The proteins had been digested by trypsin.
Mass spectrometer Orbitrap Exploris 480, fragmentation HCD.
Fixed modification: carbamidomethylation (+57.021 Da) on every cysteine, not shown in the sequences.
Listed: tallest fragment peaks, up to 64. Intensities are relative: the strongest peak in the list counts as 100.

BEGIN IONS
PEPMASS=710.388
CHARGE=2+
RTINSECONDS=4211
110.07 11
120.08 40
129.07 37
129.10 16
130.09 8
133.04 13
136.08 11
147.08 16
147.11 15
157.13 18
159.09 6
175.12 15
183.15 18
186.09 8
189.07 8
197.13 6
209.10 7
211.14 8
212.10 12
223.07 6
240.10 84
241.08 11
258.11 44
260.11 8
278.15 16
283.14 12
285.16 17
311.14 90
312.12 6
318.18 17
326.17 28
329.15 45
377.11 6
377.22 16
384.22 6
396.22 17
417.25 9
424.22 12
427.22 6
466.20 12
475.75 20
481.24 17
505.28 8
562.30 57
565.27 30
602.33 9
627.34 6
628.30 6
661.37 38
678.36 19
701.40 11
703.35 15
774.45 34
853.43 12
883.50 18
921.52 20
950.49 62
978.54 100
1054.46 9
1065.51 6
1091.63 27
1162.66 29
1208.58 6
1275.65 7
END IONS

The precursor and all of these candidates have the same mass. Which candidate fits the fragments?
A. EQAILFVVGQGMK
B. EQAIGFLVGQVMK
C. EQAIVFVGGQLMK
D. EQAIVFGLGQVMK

Answer: B (EQAIGFLVGQVMK).

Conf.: 0.99
Peak identities: y1 at 147.11; y2 at 278.15; y3 at 377.22; y4 at 505.28; y5 at 562.30; y6 at 661.37; y7 at 774.45; y8 at 921.52; y9 at 978.54; y10 at 1091.63; y11 at 1162.66; b2 at 258.11; b3 at 329.15; y1-H2O at 129.10; y1-NH3 at 130.09; b2-H2O at 240.10; b2-NH3 at 241.08; b3-H2O at 311.14; b3-NH3 at 312.12; b4-H2O at 424.22; b5-H2O at 481.24; internal-GQ at 186.09; internal-VGQ at 285.16; internal-IGF at 318.18; internal-VGQV at 384.22; internal-GFLV at 417.25; F immonium at 120.08
Probable co-eluting peptide: HAGAEVICTDVGMAFPLDPPELMAHR [z=4] - y1 at 175.12; b2 at 209.10; b5 at 466.20; b6 at 565.27; y5 at 627.34; b7 at 678.36; y7 at 853.43; y8 at 950.49; b10 at 1054.46; y9 at 1065.51; y11 at 1275.65